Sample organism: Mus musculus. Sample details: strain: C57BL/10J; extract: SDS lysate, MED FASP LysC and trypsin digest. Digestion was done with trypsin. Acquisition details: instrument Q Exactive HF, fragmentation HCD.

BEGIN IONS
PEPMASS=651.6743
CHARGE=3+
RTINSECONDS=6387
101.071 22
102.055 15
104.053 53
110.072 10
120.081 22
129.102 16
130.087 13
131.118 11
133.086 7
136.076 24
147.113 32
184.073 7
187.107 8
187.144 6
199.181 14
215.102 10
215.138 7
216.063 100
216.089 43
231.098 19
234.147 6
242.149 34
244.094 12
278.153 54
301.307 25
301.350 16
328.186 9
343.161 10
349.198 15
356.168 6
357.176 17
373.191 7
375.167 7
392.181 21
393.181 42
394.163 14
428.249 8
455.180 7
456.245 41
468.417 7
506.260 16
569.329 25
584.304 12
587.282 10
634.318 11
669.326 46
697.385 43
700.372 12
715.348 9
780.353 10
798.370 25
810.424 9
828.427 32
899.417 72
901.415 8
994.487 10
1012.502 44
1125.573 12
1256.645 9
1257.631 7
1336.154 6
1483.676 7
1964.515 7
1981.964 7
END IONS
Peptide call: IQDVLQMLLTEYLDMK
Confidence: confident
Precursor mass error: +0.6 ppm
Bonds covered: 14 of 15
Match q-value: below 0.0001
Neutral mass: 1952.001 Da
Matched peaks: 899.417 = y7 | 278.153 = y2 | 104.053 = immonium M | 669.326 = y5 | 1012.502 = y8 | 697.385 = b6 | 393.181 = y3 | 456.245 = b4 | 242.149 = b2 | 147.113 = y1 | 828.427 = b7 | 798.370 = y6 | 569.329 = b5 | 136.076 = immonium Y | 101.071 = immonium Q | 392.181 = internal YLD | 231.098 = internal TE | 357.176 = b3 | 129.102 = y1-H2O | 506.260 = y4 | 102.055 = immonium E | 394.163 = internal TEY | 130.087 = y1-NH3 | 244.094 = internal QD | 343.161 = internal QDV | 994.487 = y8-H2O | 780.353 = y6-H2O | 215.102 = internal DV | 810.424 = b7-H2O | 328.186 = internal DVL | 428.249 = a4 | 187.107 = internal DV-CO | 215.138 = internal LT | 373.191 = internal LQM | 375.167 = y3-H2O | 187.144 = internal LT-CO